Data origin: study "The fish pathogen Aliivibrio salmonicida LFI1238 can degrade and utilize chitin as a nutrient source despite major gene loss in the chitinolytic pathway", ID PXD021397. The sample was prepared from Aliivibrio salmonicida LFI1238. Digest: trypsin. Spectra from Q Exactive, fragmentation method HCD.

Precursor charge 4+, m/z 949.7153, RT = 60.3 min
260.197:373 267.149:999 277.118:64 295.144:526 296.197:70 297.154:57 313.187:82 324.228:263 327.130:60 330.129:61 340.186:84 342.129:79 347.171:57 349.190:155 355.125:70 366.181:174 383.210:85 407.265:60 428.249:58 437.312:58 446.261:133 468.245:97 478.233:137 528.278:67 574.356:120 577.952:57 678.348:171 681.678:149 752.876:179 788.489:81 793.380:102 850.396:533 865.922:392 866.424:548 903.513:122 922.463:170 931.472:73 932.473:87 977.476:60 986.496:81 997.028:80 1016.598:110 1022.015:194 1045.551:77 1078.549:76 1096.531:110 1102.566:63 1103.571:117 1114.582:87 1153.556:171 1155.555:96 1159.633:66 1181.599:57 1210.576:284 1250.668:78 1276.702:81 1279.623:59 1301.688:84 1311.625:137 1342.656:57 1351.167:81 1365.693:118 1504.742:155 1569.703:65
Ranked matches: {"DKNAVLIAHYYTDPEIQALAEETGGFVGDSLEMAK": "99%"}
Mods: none; Explained intensity: 46%; Protein: Quinolinate synthase (nadA, B6EGK6); Organism: Aliivibrio salmonicida; Measured neutral mass: 3794.832 Da; Order not fixed by the main ion series: D1-V5, L6-D13, P14-E15, F26-V27, S30-L31, M33-K35
Explained peaks:
349.190,y3
478.233,y4
678.348,y6
793.380,y7
850.396,y8
1096.531,y10
1153.556,y11
1210.576,y12
1311.625,y13
1569.703,y15
528.278,b5
1504.742,b13
752.876,b13 2+
865.922,b15 2+
922.463,b16 2+
986.496,b17 2+
1022.015,b18 2+
681.678,b18 3+
1078.549,b19 2+
313.187,internal IQA
330.129,internal AEE
340.186,internal PEI
342.129,internal DPE
468.245,internal PEIQ
866.424,b15 2+ M+1